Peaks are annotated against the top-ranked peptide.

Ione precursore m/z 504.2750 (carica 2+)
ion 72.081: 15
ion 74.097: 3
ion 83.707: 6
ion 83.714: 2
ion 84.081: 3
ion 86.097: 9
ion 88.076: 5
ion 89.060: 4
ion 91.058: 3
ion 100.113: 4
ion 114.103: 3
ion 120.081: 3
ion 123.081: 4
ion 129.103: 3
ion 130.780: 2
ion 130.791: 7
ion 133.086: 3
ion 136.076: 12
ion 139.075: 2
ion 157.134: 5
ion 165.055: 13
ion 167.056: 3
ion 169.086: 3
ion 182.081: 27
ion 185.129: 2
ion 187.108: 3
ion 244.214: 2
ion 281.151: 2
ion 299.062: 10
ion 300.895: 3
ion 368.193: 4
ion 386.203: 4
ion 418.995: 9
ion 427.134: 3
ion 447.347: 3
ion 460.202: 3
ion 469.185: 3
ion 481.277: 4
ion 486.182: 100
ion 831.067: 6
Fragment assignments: 182.081 -> y1 +Y; 281.151 -> y2 +V; 185.129 -> b2 +AL; 386.203 -> b4 +NS; 368.193 -> b4-H2O; 481.277 -> b5-H2O; 157.134 -> a2; 72.081 -> imm. V; 86.097 -> imm. L/I; 136.076 -> imm. Y
Putative peptide: ALNSIIDVY
Reliability: almost certain
Calculated mass: 1006.5335 Da
Precursor mass error: +1.9 ppm
Intensity explained: 27%
Bonds covered: 4 of 8
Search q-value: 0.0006

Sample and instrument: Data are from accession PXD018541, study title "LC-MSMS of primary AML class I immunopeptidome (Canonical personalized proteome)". Sample from Homo sapiens. Sample details: material: leukemic blasts; clinical group: acute myeloid leukemia; extract: MHC class I peptides. Protease digestion: not performed. Measurements were performed with Q Exactive HF as the instrument.